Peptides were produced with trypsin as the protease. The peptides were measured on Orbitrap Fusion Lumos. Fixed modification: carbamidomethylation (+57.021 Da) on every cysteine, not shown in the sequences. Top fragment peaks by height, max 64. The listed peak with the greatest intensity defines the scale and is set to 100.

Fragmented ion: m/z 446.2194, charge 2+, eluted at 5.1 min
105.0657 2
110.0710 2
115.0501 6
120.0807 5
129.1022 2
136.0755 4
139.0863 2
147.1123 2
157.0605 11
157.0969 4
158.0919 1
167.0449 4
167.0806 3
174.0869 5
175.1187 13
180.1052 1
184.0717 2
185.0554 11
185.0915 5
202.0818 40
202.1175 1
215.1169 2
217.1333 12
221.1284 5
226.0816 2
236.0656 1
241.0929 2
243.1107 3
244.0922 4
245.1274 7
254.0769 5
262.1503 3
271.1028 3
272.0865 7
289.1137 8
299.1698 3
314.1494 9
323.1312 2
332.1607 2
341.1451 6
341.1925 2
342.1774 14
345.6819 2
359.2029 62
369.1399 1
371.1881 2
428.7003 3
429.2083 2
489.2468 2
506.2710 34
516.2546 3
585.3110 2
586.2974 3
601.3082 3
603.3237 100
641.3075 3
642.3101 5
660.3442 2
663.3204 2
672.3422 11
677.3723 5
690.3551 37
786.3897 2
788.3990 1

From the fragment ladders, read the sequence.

The neutral mass of the precursor (m/z 446.2194, 2+) is 890.424 Da.

y ions, from the C-terminus, starting at water plus a proton (19.018):
y1 175.1187: +156.1009 = R
y2 262.1503: +87.0316 = S
y3 359.2029: +97.0526 = P
y4 506.2710: +147.0681 = F
y5 603.3237: +97.0527 = P
y6 690.3551: +87.0314 = S
From the final y ion to the whole peptide (MH+): 201.08 = possibly N + S (order not shown)

b series, N-terminal end first, starting from the mass of a proton (1.007):
b2 202.0818: +201.0745 = possibly N + S (order not shown)
b3 289.1137: +87.0319 = S

These steps get as far as <gap 201.0745>SPFPSR, leaving the gaps open.

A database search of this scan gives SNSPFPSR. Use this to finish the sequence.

SN weighs 201.075, for the gap of 201.0745.
Total: 890.425 Da calculated, 890.424 Da from the precursor.

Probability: 99%
Fragment annotation:
F immonium: 120.0807
SP-CO internal: 157.0969
y1-NH3: 158.0919
SP-H2O internal: 167.0806
a2: 174.0869
y1: 175.1187
b2-H2O: 184.0717
b2-NH3: 185.0554
SP internal: 185.0915
b2: 202.0818
y2-NH3: 245.1274
y2: 262.1503
b3-H2O: 271.1028
b3-NH3: 272.0865
b3: 289.1137
SPF-H2O internal: 314.1494
SPF internal: 332.1607
y3-H2O: 341.1925
y3-NH3: 342.1774
y6++: 345.6819
y3: 359.2029
b4-NH3: 369.1399
y4-NH3: 489.2468
y4: 506.2710
y5-H2O: 585.3110
y5-NH3: 586.2974
y5: 603.3237
y6-H2O: 672.3422
y6: 690.3551
y7-H2O: 786.3897